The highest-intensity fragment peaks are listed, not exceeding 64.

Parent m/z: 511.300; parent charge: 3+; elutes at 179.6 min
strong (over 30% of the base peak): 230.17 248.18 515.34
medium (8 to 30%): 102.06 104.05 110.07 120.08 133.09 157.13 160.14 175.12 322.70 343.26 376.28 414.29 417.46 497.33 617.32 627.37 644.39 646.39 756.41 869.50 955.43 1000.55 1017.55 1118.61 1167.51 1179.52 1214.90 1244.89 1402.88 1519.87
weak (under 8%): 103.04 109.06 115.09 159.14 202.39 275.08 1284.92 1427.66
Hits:
1. [TMT6plex]-LATMLEALRER: 99%
Mods: a TMT 6/10/11-plex tag on the N-terminus; Chemical formula: C63[13C]4H119N18[15N]O19S; Cleavages seen: 6 of 10; Taxon: Mus musculus; Observed mass: 1530.878 Da; Residues whose order the peaks leave open: L5-E6, A7-E10
Fragment matches:
- 102.06: immonium E
- 104.05: immonium M
- 175.12: y1
- 230.17: tag ion
- 322.70: y5++
- 343.26: b1
- 414.29: b2
- 497.33: b3-H2O
- 515.34: b3
- 627.37: y5-NH3
- 644.39: y5
- 646.39: b4
- 756.41: y6-NH3
- 869.50: y7-NH3
- 1000.55: y8-NH3
- 1017.55: y8
- 1118.61: y9

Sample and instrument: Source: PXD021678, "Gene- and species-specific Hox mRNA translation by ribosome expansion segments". Sampled organism(s): Mus musculus. Sample conditions: strain: C3H/10T1/2; material: cell lysate; extract: 4xS1m aptamer RNA pulldown, RNase A eluate. Enzyme: trypsin. Fragment spectra were generated by HCD and measured on LTQ Orbitrap Elite.